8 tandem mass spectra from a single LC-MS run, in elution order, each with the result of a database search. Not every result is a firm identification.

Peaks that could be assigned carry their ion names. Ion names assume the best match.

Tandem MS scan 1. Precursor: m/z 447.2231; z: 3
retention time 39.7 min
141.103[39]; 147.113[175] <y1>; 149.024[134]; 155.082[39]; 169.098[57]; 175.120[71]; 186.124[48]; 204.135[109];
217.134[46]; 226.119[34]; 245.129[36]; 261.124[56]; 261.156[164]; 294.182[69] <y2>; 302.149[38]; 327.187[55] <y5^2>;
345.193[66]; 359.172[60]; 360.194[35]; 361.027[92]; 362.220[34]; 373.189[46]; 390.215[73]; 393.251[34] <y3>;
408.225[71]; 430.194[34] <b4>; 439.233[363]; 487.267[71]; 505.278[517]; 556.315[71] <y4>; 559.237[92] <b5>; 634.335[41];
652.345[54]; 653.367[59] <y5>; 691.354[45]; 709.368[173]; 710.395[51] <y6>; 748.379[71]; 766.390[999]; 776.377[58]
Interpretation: KEN(deam)GEAGPYVFK
Chance of being right: 0.80

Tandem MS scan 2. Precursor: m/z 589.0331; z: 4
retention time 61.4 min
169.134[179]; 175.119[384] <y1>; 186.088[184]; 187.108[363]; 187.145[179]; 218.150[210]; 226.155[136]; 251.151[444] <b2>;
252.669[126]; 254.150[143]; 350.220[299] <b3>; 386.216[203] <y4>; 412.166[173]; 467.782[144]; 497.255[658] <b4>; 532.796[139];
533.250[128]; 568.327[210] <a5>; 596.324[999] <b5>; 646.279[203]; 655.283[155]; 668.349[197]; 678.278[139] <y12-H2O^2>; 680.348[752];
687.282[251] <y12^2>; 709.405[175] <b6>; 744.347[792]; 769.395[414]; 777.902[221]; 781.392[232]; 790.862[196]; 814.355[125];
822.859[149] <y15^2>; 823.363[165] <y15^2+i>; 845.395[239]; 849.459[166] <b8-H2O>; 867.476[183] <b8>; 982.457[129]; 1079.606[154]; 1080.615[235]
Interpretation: LHVM(ox)VLGTLEDMHTPNM(diox)GGPR
Chance of being right: 0.25
Other contenders: LHVM(ox)VLGTLEDM(diox)HTPNMGGPR, 0.15
The doubt is over which residue is modified.

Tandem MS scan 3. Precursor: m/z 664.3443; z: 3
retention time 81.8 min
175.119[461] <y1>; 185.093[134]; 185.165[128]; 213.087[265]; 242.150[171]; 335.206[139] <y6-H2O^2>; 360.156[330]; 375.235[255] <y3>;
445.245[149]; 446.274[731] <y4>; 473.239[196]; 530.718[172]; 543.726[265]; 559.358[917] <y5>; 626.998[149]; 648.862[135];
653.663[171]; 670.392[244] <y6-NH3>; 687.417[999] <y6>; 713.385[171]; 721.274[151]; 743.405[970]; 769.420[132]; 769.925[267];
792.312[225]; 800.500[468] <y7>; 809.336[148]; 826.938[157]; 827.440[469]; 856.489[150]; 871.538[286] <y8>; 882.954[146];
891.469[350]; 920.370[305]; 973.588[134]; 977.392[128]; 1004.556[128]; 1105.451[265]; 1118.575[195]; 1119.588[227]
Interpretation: NPQDIEAQTTALQIASLR plus a sodium ion in place of a proton (+21.982 Da), site not determined
Chance of being right: 0.40

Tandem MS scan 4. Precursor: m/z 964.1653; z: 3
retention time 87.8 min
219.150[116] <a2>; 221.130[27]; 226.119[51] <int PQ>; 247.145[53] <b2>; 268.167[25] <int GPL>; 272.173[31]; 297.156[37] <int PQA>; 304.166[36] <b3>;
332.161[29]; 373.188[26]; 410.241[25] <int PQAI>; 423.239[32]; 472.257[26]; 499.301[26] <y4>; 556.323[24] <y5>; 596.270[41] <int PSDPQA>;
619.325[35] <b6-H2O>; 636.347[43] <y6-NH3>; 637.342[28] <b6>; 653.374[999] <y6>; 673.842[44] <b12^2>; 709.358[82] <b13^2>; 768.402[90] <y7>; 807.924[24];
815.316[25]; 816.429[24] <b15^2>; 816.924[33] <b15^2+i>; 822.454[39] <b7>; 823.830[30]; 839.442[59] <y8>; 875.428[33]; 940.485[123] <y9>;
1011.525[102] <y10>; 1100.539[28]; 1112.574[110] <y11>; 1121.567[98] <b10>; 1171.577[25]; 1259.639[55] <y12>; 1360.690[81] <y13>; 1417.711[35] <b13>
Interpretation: FVGFSVK(cam)PSDPQAITFTATADPGPLNR
Chance of being right: 0.90
Modifications: carbamidomethylation on K7

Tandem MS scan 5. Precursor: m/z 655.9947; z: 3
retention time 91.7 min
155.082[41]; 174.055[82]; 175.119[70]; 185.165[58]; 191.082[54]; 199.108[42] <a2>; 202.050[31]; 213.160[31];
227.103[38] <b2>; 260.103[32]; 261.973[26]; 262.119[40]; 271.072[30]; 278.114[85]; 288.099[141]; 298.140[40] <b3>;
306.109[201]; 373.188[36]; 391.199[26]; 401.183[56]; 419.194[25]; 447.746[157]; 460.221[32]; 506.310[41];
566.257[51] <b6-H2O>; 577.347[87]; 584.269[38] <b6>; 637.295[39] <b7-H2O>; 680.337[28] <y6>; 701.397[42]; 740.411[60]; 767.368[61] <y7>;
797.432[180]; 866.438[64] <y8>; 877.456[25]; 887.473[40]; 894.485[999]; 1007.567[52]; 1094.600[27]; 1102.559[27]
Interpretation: (+26)-EAAANTAFNAIVSAYNANK
Chance of being right: 0.40

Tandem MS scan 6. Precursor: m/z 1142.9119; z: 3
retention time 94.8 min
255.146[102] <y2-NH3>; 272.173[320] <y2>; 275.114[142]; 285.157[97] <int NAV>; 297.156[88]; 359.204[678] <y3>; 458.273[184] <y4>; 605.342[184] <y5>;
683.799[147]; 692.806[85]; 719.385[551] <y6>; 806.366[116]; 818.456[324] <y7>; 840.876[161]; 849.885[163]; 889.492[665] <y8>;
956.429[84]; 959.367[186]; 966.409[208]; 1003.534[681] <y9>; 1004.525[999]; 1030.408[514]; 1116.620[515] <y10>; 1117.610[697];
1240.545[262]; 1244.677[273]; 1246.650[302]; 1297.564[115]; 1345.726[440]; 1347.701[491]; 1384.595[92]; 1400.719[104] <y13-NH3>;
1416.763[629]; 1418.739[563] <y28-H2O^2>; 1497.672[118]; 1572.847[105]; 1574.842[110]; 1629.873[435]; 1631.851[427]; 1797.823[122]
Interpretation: RAAE(-h2o)YM(ox)THAPLGSLNSVGGVATEINAVNFVSPR
Chance of being right: 0.10
Other contenders: RAAEYM(ox)THAPLGSLNSVGGVATE(-h2o)INAVNFVSPR, 0.05; RAAEYM(ox)THAPLGSLNS(-h2o)VGGVATEINAVNFVSPR, 0.05; RAAEYM(ox)THAPLGS(-h2o)LNSVGGVATEINAVNFVSPR, 0.05
The doubt is over which residue is modified.

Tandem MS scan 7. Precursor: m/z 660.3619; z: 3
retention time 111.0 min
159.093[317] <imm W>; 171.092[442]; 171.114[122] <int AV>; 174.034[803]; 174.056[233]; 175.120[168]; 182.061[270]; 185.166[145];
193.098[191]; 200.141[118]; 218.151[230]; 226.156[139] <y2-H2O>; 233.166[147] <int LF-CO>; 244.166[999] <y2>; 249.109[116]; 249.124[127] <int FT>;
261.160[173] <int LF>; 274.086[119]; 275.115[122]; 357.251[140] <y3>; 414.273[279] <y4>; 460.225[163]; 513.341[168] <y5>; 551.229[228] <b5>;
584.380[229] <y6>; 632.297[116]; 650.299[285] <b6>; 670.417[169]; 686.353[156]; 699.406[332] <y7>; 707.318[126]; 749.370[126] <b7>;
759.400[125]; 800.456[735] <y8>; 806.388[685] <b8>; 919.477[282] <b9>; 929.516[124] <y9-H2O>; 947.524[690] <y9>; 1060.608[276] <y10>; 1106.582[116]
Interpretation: W(kyn)AM(ox)AAVVGILFTDAVGLPK
Chance of being right: 0.90
Modifications: oxidation to kynurenine on W1 and oxidation on M3

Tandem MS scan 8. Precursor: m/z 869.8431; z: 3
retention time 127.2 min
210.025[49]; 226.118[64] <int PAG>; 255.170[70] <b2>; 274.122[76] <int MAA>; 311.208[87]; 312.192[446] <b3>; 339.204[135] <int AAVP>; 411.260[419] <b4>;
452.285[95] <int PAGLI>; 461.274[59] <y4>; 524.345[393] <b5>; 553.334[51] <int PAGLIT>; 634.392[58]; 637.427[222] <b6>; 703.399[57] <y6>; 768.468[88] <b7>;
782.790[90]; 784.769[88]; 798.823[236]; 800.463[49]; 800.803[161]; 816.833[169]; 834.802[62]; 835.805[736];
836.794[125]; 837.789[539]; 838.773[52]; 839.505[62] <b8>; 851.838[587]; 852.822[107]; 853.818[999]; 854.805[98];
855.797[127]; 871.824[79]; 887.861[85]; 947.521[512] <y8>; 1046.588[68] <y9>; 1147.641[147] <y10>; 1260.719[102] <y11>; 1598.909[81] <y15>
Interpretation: (fo)-LLGVLLMAAVPAGLITVPFIESINK
Chance of being right: 0.90
Modifications: formylation on the N-terminus

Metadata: Source species: Chlamydomonas reinhardtii. Digestion: trypsin. The instrument used was Orbitrap Exploris 480.